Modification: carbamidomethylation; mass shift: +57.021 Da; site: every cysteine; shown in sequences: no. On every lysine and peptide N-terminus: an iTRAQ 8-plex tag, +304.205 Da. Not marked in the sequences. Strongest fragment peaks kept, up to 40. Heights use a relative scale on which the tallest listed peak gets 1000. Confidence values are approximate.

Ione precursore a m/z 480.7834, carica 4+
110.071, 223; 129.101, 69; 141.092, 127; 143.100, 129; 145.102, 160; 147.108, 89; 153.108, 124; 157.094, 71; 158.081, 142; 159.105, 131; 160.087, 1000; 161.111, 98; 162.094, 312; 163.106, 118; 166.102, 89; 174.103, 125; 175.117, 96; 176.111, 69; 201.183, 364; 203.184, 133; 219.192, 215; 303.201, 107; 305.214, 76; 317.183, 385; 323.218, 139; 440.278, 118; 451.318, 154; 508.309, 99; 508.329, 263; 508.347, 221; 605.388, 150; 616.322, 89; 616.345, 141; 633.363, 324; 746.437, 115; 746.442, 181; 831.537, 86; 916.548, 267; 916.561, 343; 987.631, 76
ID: RGDIIGVEGNPGK
Chance of being right: 0.99
Elemental formula: C69[13C]14H142N24[15N]2O25 | Monoisotopic mass: 1919.1050 Da | Bonds covered: 7 of 12 | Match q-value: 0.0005 | Organism: Mus musculus
Annotation: 303.201 -> y3++; 305.214 -> intact tag; 317.183 -> b3++; 451.318 -> y1; 508.309 -> b7++; 508.347 -> y2; 605.388 -> y3; 616.345 -> b3-NH3; 633.363 -> b3; 746.442 -> b4; 916.548 -> b6

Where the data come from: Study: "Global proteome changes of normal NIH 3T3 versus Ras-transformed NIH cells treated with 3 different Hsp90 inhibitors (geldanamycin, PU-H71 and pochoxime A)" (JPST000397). Origin (species): Mus musculus. Sample details: material: cultured fibroblast cells; time: 24 h treatment; medium: DMEM with 10% fetal bovine serum; mixed in run: normal NIH-3T3 and Ras-transformed NIH-3T3 cells treated with vehicle (DMSO), geldanamycin, PU-H71 or pochoxime A. The digest was prepared with trypsin. Measured on TripleTOF 5600.